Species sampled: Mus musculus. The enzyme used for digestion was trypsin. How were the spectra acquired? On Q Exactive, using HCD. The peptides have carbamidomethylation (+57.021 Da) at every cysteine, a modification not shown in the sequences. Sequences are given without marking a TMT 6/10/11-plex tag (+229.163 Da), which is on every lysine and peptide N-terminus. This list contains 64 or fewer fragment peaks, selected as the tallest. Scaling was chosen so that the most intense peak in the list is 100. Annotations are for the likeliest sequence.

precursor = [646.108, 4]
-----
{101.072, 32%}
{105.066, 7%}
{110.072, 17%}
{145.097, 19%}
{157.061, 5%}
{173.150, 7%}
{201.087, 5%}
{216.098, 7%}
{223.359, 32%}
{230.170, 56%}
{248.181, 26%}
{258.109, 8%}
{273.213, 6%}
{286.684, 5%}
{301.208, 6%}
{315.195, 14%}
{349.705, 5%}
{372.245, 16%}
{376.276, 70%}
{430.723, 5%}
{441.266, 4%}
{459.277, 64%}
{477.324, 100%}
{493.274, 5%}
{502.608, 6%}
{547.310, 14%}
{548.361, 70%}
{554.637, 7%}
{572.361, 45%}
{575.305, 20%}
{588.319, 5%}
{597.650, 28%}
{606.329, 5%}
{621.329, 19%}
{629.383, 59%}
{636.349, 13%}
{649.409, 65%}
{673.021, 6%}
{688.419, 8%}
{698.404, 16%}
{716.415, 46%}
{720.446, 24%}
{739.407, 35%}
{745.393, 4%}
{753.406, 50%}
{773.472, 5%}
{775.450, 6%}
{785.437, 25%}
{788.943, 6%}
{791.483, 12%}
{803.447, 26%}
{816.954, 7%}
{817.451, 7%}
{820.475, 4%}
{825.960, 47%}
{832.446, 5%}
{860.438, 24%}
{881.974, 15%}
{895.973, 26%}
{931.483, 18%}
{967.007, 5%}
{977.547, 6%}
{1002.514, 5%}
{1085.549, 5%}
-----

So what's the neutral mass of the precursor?
Neutral mass = 4 × (m/z − 1.00728) = 2580.403 Da.

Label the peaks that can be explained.
376.276 y1, 477.324 y2, 548.361 y3, 649.409 y4, 720.446 y5, 791.483 y6, 977.547 y8, 825.960 y14 2+, 301.208 b1, 372.245 b2, 459.277 b3, 572.361 b4, 629.383 b5, 716.415 b6, 803.447 b7, 636.349 b11 2+, 753.406 b13 2+, 502.608 b13 3+, 554.637 b15 3+, 895.973 b16 2+, 597.650 b16 3+, 931.483 b17 2+, 621.329 b17 3+, 967.007 b18 2+, 773.472 y6-H2O, 816.954 y14-H2O 2+, 817.451 y14-NH3 2+, 441.266 b3-H2O, 698.404 b6-H2O, 785.437 b7-H2O, 273.213 a1, 688.419 a6, 775.450 a7, 201.087 int(EA), 216.098 int(SQ), 258.109 int(GEA), 575.305 int(PSRPH), 101.072 Q immonium, 110.072 H immonium, 230.170 tag ion

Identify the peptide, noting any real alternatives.
AASLGSSQPSRPHVGEAATATK
Est. probability: 99%

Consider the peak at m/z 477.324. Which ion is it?
Ion y2 is the peak at m/z 477.324: the last 2 residues (TK), charge 1+.

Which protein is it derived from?
Calpastatin (Cast, P51125), residues 49 to 70.